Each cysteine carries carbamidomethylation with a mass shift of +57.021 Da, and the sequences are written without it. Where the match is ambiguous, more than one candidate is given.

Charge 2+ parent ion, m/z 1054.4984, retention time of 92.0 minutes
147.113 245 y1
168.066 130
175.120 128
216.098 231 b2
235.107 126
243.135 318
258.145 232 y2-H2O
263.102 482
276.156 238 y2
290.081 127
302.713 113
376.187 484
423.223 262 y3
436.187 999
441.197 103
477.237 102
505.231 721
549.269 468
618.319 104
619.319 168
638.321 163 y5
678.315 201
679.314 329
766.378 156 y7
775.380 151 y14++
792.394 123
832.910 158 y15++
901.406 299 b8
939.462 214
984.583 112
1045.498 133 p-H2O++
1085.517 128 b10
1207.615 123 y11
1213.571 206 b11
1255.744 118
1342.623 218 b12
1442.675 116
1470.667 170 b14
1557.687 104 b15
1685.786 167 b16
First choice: SQLDDRADALQEGASQFEK
How sure: near certain, 99%
Modified residues: none
Theoretical neutral mass: 2106.9818 Da
Mass error: +0.2 ppm
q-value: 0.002
Protein: Synaptobrevin-1 (snb-1, O02495)
Position in protein: 53-71
Protein's organism: Caenorhabditis elegans
Specificity: one end was not made by the enzyme
Order not shown by the fragments: S1-Q2, L3-D4, R6-D8, A9-L10, G13-A14

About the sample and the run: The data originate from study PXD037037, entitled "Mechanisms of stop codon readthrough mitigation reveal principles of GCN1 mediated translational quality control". Organisms in this study: Caenorhabditis elegans and Homo sapiens. Proteins were proteolysed with trypsin. The instrument was Q Exactive HF, and the fragmentation method was HCD.